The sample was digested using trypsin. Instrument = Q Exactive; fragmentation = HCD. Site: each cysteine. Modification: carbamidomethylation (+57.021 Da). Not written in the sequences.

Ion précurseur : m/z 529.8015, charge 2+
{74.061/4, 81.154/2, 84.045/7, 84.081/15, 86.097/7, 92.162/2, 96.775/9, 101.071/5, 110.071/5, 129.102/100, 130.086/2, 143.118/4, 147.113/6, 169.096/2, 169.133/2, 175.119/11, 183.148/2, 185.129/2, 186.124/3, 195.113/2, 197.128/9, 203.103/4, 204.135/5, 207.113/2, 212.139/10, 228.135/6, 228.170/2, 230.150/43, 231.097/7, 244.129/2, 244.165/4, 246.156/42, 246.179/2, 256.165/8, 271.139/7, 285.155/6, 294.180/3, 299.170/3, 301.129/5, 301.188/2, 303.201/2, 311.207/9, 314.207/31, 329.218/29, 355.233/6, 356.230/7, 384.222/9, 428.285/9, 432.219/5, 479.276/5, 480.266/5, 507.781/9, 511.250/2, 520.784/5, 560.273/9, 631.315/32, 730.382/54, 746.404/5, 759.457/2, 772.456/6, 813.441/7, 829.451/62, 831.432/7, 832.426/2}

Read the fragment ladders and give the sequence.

The precursor ion at m/z 529.8015 carries charge 2+, so its neutral mass is 1057.588 Da.

With water plus a proton (19.018) as the starting point, the y ladder from the C-terminus reads:
y1 175.119: +156.101 = R
y2 246.156: +71.037 = A
y 432.219: +186.063 = a gap that fits W, or A + D, or E + G (order open)
y 560.273: +128.054 = Q
y 631.315: +71.042 = A
y 730.382: +99.067 = V
y 829.451: +99.069 = V
Spacing between the final y ion and MH+: 229.14 = a gap that fits K + T (order open)

b ions read from the N-terminal end; the starting point is a proton (1.007):
b2 230.150: +229.143 = a gap that fits K + T (order open)
b3 329.218: +99.068 = V
b4 428.285: +99.067 = V
b 813.441: +385.156 = a gap (residues unknown)
MH+ - H2O - last b ion: 227.14 = a gap that fits A + R, or K + V, or L/I + N, or Q + V (order open)

From these steps alone: <gap 229.143>VVAQ<gap 186.063>AR.

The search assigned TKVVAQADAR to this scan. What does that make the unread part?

229.143 = TK (calculated 229.143)
186.063 = AD (calculated 186.064)
Its calculated mass is 1057.588 Da, and the precursor gives 1057.588.

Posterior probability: 99%
Assignments: 74.061: a1, 84.045: immonium Q-NH3, 84.081: immonium K-NH3, 101.071: immonium Q, 175.119: y1, 212.139: b2-H2O, 228.170: internal KV, 230.150: b2, 246.156: y2, 271.139: internal AQA, 299.170: internal VAQ, 311.207: b3-H2O, 329.218: b3, 428.285: b4, 432.219: y4, 479.276: y9^2, 560.273: y5, 631.315: y6, 730.382: y7, 813.441: b8, 829.451: y8